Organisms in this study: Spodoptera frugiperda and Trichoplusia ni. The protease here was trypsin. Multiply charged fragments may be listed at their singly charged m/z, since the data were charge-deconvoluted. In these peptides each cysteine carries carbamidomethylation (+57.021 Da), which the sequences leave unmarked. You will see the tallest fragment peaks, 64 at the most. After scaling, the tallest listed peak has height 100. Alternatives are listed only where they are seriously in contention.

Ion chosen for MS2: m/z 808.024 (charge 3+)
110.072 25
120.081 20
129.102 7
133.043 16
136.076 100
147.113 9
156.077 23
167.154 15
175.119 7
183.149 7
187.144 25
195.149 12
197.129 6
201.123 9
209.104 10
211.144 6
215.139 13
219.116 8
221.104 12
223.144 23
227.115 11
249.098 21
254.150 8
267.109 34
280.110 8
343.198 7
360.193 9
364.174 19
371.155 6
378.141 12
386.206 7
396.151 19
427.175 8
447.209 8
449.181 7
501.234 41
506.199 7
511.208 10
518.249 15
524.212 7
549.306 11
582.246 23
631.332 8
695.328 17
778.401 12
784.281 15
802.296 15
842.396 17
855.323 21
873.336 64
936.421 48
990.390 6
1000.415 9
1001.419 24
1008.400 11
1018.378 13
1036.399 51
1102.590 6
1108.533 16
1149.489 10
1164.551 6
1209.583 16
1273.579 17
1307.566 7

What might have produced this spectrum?
EHEAGYDAYITGLCFLAM(+15.99)HAH
How sure: almost certain

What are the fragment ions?
156.077 (y1); 227.115 (y2); 364.174 (y3); 511.208 (y4); 582.246 (y5); 695.328 (y6); 842.396 (y7); 1273.579 (y11); 267.109 (b2); 396.151 (b3); 524.212 (b5); 802.296 (b7); 873.336 (b8); 1036.399 (b9); 1149.489 (b10); 1307.566 (b12); 209.104 (y2-H2O); 447.209 (y4-CH4SO); 518.249 (y5-CH4SO); 631.332 (y6-CH4SO); 778.401 (y7-CH4SO); 1108.533 (y10-CH4SO); 1209.583 (y11-CH4SO); 249.098 (b2-H2O); 378.141 (b3-H2O); 449.181 (b4-H2O); 506.199 (b5-H2O); 784.281 (b7-H2O); 855.323 (b8-H2O); 1018.378 (b9-H2O); 1008.400 (a9); 187.144 (int(IT-CO)); 197.129 (int(IT-H2O)); 215.139 (int(IT)); 427.175 (int(AM(+15.99)HA)); 110.072 (H immonium); 120.081 (F immonium); 133.043 (C(cam) immonium); 136.076 (Y immonium)

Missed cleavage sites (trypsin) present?
The peptide contains none.